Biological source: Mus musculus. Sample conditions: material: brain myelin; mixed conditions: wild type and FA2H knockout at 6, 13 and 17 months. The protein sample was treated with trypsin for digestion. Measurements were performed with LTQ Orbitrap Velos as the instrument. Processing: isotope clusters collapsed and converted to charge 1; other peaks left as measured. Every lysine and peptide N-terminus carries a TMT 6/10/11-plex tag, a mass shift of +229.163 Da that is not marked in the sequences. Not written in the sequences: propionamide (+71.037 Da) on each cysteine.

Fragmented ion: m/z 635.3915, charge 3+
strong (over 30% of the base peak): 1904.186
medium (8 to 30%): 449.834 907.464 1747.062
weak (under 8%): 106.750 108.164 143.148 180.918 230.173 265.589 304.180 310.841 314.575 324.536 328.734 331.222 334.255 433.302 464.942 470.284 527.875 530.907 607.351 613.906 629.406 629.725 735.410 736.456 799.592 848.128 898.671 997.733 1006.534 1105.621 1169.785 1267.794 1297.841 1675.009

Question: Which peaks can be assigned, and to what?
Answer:
- y2 +GK, 433.30
- y3 +C, 607.35
- y3++, 304.18
- y5 +GA, 735.41
- y7 +GD, 907.46
- y8 +V, 1006.53
- b3 +KLV, 799.59
- b4++ +V, 449.83
- b5 +V, 997.73
- b6++ +G, 527.88
- b7 +D, 1169.79
- b8++ +G, 613.91
- b9 +A, 1297.84
- b10++ +C, 736.46
- prec-NH3+++, 629.73
- prec, 1904.19
- cleaved tag, 230.17

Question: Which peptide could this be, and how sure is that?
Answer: KLVVVGDGACGK, 99%

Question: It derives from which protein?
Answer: Rho-related GTP-binding protein RhoB (Rhob, P62746), residues 7 to 18.

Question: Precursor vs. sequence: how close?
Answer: The theoretical value, m/z 635.3917, yields a relative error of -0.4 ppm.

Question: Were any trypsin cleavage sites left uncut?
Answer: 1, after K1.